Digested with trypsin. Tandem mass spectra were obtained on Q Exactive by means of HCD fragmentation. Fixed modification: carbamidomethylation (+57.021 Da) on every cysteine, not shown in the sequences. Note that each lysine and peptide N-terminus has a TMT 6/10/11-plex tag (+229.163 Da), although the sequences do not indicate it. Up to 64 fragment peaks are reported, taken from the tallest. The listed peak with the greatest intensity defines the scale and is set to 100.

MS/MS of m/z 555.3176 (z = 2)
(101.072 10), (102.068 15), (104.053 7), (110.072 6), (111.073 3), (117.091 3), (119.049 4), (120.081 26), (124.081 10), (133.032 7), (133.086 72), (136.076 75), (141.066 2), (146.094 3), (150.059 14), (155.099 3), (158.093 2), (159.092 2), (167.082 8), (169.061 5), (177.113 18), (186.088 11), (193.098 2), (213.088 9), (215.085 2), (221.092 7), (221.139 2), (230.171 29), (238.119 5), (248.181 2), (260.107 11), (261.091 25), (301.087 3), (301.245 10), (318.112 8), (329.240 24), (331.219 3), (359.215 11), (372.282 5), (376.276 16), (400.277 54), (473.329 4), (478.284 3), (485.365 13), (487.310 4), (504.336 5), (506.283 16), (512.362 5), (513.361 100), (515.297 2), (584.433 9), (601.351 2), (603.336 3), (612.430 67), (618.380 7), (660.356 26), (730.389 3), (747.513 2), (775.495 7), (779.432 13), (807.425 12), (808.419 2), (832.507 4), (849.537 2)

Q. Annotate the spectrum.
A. y1 +M 150.059 | b1 +V 329.240 | b2 +A 400.277 | b3 +L 513.361 | b4 +V 612.430 | b5 +Y 775.495 | y2-H2O 260.107 | y2-NH3 261.091 | y3-NH3 318.112 | a1 301.245 | a2 372.282 | a3 485.365 | a4 584.433 | internal-GQ-CO 158.093 | internal-GQ 186.088 | internal-YG-CO 193.098 | internal-YG 221.092 | imm(Q) 101.072 | imm(M) 104.053 | imm(Y) 136.076 | whole tag 230.171

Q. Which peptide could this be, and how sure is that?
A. VALVYGQM - almost certain, 99%